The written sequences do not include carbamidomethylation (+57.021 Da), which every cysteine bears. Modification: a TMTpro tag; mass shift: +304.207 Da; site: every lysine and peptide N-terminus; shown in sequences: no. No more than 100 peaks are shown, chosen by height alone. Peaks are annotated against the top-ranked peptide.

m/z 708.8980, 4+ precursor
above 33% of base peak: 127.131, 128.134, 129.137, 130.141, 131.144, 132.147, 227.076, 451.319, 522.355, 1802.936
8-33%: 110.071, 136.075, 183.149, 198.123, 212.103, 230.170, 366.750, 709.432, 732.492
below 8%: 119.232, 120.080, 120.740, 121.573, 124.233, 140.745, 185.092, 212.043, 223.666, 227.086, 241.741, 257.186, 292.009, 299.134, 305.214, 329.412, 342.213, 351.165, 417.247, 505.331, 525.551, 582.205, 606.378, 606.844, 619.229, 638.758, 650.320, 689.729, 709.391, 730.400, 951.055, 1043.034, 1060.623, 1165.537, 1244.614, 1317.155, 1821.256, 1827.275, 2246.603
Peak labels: 451.319 y1 +K, 522.355 y2 +A, 732.492 y4 +PL, 366.750 y4²⁺, 505.331 b2 +TV, 606.378 b3 +T, 1802.936 b14, 606.844 b9-NH3²⁺, 185.092 int SP, 212.103 int PN, 299.134 int PNS, 305.214 intact tag, 127.131 reporter ion, 128.134 reporter ion, 129.137 reporter ion, 130.141 reporter ion, 131.144 reporter ion, 132.147 reporter ion
Match: TVTPVDVGRDELTDPNSPLAK
Confidence: strong
PTMs: only the fixed ones | Calculated monoisotopic mass: 2831.5526 Da | Precursor mass error: +3.6 ppm | Matched intensity: 74% | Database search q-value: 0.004 | Order taken from the database: T1-V2, P4-D14, P15-S17, P18-L19

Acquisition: The sample was digested using trypsin. The peptides were measured on Orbitrap Exploris 480. Fragments with a clear isotope pattern were recalculated as singly charged ions.